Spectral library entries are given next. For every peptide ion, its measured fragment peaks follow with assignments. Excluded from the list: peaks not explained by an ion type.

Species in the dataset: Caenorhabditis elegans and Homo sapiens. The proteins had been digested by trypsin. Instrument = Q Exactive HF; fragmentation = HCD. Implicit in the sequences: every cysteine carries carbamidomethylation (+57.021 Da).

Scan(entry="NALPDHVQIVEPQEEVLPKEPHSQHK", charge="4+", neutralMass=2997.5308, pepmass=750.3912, Mz=np.array([226.119,226.155,284.171,299.172,350.144,355.160,449.216,484.202,544.289,577.273,583.275,594.978,696.352,733.374,779.400,862.410,875.441,891.962,938.496,988.518,990.502,1006.014,1062.543,1087.564,1200.643,1216.619]), RelativeIntensity=np.array([231,139,133,482,221,186,189,294,408,263,186,239,196,398,141,140,236,507,172,206,139,145,136,1000,222,145]), annotation=["int. PQ","int. PK","y2","b3","int. PDH","int. EPQ","int. PDHV","int. EPQE","b10²⁺","int. PDHVQ","int. PQEEV","y15³⁺","int. PQEEVL","y6","y13²⁺","y7","b8","y15²⁺","y24³⁺","b9","y8","y17²⁺","y18²⁺","y9","y10","b11"])
Assignment confidence: very high, 99%